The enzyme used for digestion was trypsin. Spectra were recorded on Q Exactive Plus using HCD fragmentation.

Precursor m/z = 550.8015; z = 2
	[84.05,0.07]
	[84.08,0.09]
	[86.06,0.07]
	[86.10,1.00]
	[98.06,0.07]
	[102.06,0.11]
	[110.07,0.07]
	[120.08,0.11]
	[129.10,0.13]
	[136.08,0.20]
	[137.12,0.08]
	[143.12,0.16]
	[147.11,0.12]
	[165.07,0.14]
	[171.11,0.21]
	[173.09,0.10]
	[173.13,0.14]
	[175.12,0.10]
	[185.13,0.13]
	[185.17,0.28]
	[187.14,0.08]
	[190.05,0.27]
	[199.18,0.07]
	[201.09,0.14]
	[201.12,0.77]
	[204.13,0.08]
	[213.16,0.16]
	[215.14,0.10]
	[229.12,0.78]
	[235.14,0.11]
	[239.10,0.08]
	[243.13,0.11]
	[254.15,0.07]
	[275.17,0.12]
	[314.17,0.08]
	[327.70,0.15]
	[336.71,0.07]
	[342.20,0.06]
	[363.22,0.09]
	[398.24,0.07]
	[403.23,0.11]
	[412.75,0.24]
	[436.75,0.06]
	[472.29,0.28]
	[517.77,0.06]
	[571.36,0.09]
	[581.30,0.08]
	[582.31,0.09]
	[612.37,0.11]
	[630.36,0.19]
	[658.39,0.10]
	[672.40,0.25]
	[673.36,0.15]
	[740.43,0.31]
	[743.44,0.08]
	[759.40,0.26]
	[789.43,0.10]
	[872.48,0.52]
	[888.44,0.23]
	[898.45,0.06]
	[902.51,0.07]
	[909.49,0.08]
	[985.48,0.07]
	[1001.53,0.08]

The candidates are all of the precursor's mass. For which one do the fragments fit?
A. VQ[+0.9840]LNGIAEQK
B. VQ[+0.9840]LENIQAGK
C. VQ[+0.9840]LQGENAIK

Final answer: B, VQ[+0.9840]LENIQAGK. b and y ions that find a matching peak: 8 for A, 11 for B and 7 for C.

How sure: 99%
Fragment ions:
84.05,Imm-E-H2O
84.08,Imm-K-NH3
86.10,Imm-L/I
102.06,Imm-E
129.10,y(1)-H2O
147.11,y(1)
201.12,a(2)
204.13,y(2)
229.12,b(2)
275.17,y(3)
342.20,b(3)
403.23,y(4)
436.75,y(8)++
630.36,y(6)
759.40,y(7)
872.48,y(8)
1001.53,y(9)